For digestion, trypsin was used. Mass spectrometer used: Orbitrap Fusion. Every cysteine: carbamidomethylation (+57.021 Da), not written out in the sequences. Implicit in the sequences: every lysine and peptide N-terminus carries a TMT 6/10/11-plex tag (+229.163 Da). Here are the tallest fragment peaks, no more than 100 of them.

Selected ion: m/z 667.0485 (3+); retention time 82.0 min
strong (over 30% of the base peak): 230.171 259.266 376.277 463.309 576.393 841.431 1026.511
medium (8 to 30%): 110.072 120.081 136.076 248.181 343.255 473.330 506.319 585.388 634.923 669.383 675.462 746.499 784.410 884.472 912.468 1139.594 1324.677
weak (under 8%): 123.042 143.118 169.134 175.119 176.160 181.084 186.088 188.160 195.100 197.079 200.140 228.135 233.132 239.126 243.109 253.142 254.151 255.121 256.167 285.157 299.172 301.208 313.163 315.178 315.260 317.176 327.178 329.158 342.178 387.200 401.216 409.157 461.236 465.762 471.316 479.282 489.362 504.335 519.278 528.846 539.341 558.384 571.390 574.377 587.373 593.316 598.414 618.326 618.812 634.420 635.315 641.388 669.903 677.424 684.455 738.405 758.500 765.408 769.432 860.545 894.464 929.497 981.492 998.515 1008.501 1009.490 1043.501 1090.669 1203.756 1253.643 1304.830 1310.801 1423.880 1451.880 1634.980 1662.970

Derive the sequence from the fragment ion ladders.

The precursor ion (m/z 667.0485, charge 3+) has a neutral mass of 1998.124 Da.

The y series is read from the C-terminus and starts from water plus a proton (19.018):
y1 376.277: +357.259 = K(+229.16)
y2 463.309: +87.032 = S
y3 576.393: +113.084 = L/I
y4 675.462: +99.069 = V
y5 746.499: +71.037 = A
y6 860.545: +114.046 = N
Intact peptide (MH+) less the final y ion: 1138.59 = a gap of unknown composition

Here is the b series, read from the N-terminus and starting from a proton (1.007):
b1 343.255: +342.248 = L/I with the terminal +229.16
b2 506.319: +163.064 = Y
b3 669.383: +163.064 = Y
b4 784.410: +115.027 = D
b5 841.431: +57.021 = G
b6 912.468: +71.037 = A
b7 1026.511: +114.043 = N
b8 1139.594: +113.083 = L/I
b9 1253.643: +114.049 = N
b10 1324.677: +71.034 = A

Spectrum assigned to LYYDGANLNAVLSK (calc. 1998.119 Da). Note that the steps do not separate L from I.

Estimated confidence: near certain
Peak labels:
* 1026.51 = b7
* 576.39 = y3
* 463.31 = y2
* 376.28 = y1
* 230.17 = cleaved tag
* 841.43 = b5
* 912.47 = b6
* 784.41 = b4
* 669.38 = b3
* 506.32 = b2
* 675.46 = y4
* 1139.59 = b8
* 1324.68 = b10
* 343.26 = b1
* 136.08 = imm Y
* 884.47 = a6
* 746.50 = y5
* 998.52 = a7
* 186.09 = AN internal
* 860.55 = y6
* 228.14 = NL internal
* 315.26 = a1
* 641.39 = a3
* 200.14 = NL-CO internal
* 1253.64 = b9
* 1009.49 = b7-NH3
* 243.11 = GAN internal
* 894.46 = b6-H2O
* 342.18 = NLN internal
* 299.17 = ANL internal
* 558.38 = y3-H2O
* 285.16 = NAV internal
* 1008.50 = b7-H2O
* 738.41 = y12-H2O^2+